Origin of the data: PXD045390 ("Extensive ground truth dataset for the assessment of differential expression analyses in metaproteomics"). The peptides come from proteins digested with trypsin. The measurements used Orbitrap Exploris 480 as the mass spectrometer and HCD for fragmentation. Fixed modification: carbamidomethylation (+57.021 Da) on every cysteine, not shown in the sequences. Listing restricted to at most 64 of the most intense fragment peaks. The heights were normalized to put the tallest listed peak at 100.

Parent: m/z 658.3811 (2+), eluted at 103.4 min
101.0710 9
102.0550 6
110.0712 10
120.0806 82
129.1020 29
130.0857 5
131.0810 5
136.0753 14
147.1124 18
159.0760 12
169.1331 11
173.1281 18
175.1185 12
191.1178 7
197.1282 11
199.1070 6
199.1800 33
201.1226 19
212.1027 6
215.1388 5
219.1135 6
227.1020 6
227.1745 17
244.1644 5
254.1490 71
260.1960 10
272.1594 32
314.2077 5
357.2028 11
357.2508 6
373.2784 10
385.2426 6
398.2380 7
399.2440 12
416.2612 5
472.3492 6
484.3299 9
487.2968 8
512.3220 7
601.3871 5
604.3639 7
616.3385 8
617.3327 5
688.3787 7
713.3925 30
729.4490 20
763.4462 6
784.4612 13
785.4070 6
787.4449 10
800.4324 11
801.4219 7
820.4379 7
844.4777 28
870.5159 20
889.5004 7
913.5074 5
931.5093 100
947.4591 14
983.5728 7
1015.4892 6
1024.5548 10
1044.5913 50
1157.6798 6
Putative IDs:
* ASILSDGAEVLLK, probability 90%
Mods: none
Formula: C58H102N14O20
Calculated mass: 1314.7395 Da
Order not fixed by the main ion series: A1-S2, G7-A8
Explained peaks: 102.0550 imm(E); 129.1020 y1-H2O; 130.0857 y1-NH3; 131.0810 a2; 147.1124 y1; 159.0760 b2; 173.1281 internal-SI-CO; 199.1800 internal-IL-CO; 201.1226 internal-SI; 227.1745 internal-IL; 244.1644 a3; 254.1490 b3-H2O; 260.1960 y2; 272.1594 b3; 314.2077 internal-SIL; 357.2508 a4; 373.2784 y3; 385.2426 b4; 472.3492 y4; 601.3871 y5; 729.4490 y7; 844.4777 y8; 913.5074 y9-H2O; 931.5093 y9; 1044.5913 y10; 1157.6798 y11
Apparently also in the isolation window: IGAVHSVVFGGFSPEALAGR (3+, m/z 657.68): 175.1185 y1; 416.2612 y4; 487.2968 y5; 616.3385 y6; 713.3925 y7; 763.4462 b8; 1024.5548 b11